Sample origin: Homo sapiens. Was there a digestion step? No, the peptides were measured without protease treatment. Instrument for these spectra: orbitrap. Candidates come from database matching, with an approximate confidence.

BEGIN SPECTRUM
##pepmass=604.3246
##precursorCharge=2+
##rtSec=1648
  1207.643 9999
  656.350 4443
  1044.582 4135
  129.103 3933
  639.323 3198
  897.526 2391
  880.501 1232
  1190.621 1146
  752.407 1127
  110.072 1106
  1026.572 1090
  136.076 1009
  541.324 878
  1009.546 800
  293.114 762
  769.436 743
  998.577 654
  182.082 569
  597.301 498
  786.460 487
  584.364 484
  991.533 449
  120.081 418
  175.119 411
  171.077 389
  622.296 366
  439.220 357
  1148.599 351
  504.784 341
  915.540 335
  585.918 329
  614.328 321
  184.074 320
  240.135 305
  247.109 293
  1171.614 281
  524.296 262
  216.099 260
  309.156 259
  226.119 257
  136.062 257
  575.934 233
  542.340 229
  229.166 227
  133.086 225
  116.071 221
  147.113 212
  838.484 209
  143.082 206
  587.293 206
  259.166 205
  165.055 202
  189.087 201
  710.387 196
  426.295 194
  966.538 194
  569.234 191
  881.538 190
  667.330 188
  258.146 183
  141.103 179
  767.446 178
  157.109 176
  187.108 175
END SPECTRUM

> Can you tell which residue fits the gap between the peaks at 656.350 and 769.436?
The spacing comes out at 113.086. That corresponds to leucine or isoleucine (L/I), residue mass 113.084.

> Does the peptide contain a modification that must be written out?
No, there is none to report.

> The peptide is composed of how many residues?
Residues: 9.

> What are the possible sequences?
RLRDDIKEY
Conf.: 99%
Not ruled out: none in contention

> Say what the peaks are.
imm. Y: 136.076
y1: 182.082
y2-18: 293.114
b3: 426.295
y3: 439.220
b8-18(2+): 504.784
b4-17: 524.296
b4: 541.324
b5-17: 639.323
b5: 656.350
y5: 667.330
b6-17: 752.407
b6: 769.436
b7-17: 880.501
b7: 897.526
a8: 998.577
b8-17: 1009.546
b8: 1026.572
p: 1207.643

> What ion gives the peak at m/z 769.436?
What appears at m/z 769.436 is b6, namely the first 6 residues (RLRDDI), charge 1+.

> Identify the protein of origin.
Protein bicaudal D homolog 2 (BICD2, Q8TD16), residues 162 to 170.

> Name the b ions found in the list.
b3, b4, b5, b6, b7 and b8.

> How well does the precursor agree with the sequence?
The theoretical value, m/z 604.3251, yields a relative error of -0.9 ppm.